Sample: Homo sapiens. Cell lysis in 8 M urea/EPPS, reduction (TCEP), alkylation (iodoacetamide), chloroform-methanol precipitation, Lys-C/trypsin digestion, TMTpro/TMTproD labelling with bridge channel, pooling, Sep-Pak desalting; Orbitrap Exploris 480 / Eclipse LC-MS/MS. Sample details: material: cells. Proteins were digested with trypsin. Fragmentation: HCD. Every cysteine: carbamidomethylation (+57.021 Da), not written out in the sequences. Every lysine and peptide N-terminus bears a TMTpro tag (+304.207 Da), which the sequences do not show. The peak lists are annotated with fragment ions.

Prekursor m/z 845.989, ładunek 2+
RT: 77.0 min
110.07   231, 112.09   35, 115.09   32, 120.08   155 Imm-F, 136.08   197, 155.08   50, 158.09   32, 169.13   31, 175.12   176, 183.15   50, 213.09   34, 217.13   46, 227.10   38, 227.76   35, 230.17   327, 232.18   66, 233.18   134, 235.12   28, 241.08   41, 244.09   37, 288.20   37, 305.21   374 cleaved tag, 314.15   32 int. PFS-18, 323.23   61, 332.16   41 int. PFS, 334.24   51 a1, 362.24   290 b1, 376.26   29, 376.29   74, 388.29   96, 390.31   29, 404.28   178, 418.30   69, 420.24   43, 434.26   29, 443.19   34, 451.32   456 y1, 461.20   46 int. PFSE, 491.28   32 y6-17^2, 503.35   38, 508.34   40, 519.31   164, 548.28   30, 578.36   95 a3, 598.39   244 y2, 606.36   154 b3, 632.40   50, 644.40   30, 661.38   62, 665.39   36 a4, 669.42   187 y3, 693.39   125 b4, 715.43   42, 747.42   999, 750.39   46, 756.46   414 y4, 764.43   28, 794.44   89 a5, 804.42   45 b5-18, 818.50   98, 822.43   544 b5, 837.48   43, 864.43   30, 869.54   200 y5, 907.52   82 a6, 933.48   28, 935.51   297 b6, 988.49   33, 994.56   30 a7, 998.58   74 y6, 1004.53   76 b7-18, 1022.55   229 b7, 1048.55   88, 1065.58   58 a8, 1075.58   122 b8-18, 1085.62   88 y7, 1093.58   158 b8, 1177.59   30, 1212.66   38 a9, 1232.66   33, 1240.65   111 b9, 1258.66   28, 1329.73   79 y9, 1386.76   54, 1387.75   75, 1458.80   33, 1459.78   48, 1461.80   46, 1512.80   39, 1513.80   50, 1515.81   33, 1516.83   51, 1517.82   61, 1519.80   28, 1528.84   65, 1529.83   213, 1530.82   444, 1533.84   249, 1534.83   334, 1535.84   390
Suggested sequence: GPFSEISAFK - secure, 99%
Intensity explained: 44%
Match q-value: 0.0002
Protein match: Host cell factor 1 (HCFC1, P51610)
Position in protein: 1875-1884
Organism: Homo sapiens
Observed mass: 1689.963 Da
Residues the ladder does not order: P2-F3